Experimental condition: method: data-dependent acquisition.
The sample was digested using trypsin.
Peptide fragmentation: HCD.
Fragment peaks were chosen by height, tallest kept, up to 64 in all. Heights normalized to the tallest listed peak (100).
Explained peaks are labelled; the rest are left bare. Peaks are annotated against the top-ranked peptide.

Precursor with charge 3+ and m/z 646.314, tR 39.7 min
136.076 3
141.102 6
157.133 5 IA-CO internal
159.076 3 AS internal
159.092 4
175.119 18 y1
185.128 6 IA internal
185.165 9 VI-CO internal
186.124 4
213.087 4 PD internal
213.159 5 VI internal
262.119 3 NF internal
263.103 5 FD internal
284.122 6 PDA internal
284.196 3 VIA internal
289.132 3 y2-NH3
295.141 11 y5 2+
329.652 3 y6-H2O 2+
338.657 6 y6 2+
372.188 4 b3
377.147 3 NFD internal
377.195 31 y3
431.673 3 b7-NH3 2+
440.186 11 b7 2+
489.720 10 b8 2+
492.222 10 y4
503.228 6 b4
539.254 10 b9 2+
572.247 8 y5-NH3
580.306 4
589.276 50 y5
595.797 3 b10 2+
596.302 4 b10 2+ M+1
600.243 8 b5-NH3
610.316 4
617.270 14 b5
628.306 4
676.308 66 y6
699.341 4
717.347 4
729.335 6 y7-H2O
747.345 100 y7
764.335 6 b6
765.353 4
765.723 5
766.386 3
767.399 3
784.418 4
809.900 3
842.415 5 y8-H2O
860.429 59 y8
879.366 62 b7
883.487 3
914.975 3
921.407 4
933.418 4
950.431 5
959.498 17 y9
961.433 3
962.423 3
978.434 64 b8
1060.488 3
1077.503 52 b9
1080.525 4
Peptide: K[+57.0215]GEMNFDVVIASPDAMR
Estimated probability: 40%
Alternative assignments: [+57.0215]-KGEMNFDVVIASPDAMR, probability 20%; KGE[+57.0215]MNFDVVIASPDAMR, probability 10%
Too few site-determining ions to place the modification firmly.